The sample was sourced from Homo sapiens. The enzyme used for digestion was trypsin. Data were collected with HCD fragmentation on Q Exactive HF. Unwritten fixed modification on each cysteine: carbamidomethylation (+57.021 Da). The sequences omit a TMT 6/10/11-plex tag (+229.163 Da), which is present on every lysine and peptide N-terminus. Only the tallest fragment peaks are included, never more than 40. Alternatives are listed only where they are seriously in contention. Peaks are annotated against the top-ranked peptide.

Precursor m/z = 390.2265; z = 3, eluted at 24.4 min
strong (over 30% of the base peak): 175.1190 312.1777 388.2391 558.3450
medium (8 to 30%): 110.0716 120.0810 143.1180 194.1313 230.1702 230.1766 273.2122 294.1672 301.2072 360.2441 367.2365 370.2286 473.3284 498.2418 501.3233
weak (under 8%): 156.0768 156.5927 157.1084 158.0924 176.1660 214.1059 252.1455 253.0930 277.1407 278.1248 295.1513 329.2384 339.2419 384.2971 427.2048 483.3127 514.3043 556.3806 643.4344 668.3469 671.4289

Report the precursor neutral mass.
1167.658 Da, i.e. (m/z − 1.00728) × 3.

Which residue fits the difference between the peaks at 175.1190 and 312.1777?
The peaks are 137.0587 apart, matching histidine (H) with residue mass 137.0589.

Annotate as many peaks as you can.
y2 312.1777; b2 388.2391; b4 558.3450; y1 175.1190; imm(H) 110.0716; b1 301.2072; b3 501.3233; intact tag 230.1702; a2 360.2441; a3 473.3284; y4 498.2418; a1 273.2122; y2-18 294.1672; b2-18 370.2286; y2-17 295.1513; y1-17 158.0924; y3 427.2048; DH internal 253.0930; a5 643.4344; y2(2+) 156.5927; y1-18 157.1084; b3-18 483.3127; b5 671.4289; y6 668.3469; y3(2+) 214.1059

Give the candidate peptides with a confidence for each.
ASLGLADHR
Chance of being right: 99%

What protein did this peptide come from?
Nck-associated protein 1 (NCKAP1, Q9Y2A7), residues 502 to 510.